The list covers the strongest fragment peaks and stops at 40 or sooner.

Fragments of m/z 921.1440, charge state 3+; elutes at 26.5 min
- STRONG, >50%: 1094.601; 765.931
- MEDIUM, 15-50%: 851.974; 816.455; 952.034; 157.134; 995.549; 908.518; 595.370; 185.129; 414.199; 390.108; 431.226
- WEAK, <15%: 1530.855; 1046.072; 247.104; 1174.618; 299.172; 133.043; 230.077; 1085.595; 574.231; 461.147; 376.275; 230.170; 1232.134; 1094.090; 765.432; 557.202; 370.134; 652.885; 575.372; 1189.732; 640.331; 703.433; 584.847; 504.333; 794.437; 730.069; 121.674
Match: AINDC(cam)PTSSLATPEDK(tmt)EQAQK(tmt), 99%
Monoisotopic mass: 2760.4006 Da
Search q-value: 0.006
Precursor neutral mass: 2760.410 Da
Annotated peaks: 376.275 y1, 504.333 y2, 575.372 y3, 703.433 y4, 1189.732 y6, 595.370 y6(2+), 652.885 y7(2+), 1530.855 y9, 765.931 y9(2+), 816.455 y10(2+), 851.974 y11(2+), 908.518 y12(2+), 952.034 y13(2+), 995.549 y14(2+), 1046.072 y15(2+), 1094.601 y16(2+), 1174.618 y17(2+), 1232.134 y18(2+), 185.129 b2, 299.172 b3, 414.199 b4, 574.231 b5, 1085.595 y16-H2O(2+), 557.202 b5-NH3, 157.134 a2, 230.077 internal ND, 390.108 internal NDC(cam), 133.043 immonium C(cam), 230.170 cleaved tag

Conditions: The biological material was derived from Rattus norvegicus. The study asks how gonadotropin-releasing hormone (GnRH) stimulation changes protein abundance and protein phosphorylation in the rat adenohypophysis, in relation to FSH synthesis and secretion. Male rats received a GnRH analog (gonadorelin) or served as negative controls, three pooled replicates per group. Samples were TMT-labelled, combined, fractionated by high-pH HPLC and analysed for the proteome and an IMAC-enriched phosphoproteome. Recorded for this sample: material: adenohypophysis; multiplexed conditions: negative control and GnRH (gonadorelin) treated. Protease for the digest: trypsin. MS instrument: Q Exactive HF | fragmentation: HCD.